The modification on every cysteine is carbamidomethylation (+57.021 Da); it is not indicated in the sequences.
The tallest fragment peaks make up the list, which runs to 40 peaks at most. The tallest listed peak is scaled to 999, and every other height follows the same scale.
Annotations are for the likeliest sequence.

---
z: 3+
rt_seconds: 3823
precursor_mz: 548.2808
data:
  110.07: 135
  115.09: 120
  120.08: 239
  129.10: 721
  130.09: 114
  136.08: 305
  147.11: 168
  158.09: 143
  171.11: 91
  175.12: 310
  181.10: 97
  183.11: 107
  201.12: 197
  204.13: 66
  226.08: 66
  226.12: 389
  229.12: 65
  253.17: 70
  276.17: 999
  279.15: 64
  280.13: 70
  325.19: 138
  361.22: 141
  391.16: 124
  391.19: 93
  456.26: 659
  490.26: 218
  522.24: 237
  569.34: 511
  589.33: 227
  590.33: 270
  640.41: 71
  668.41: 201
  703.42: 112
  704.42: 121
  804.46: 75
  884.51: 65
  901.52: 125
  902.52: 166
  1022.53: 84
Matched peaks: 158.09 [y1-NH3], 175.12 [y1], 201.12 [int. DI-CO], 226.08 [int. N[-17.0265]Q], 229.12 [int. DI], 253.17 [b2-NH3], 276.17 [y2], 391.19 [y3], 456.26 [b4], 522.24 [y4], 569.34 [b5], 640.41 [a6], 668.41 [b6], 1022.53 [b9]
Proposed sequence: IRADIVEN[-17.0265]QVMDTR - low, 45% or IRADIVENQ[-17.0265]VMDTR - very low, 25%
Precursor neutral mass: 1641.821 Da

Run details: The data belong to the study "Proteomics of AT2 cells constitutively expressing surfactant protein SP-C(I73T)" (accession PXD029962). In terms of species, the sample is from Mus musculus. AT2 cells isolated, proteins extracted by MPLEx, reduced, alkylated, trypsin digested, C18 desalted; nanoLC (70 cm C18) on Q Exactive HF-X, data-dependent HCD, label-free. Protein cleavage by trypsin. MS2 fragmentation method: HCD.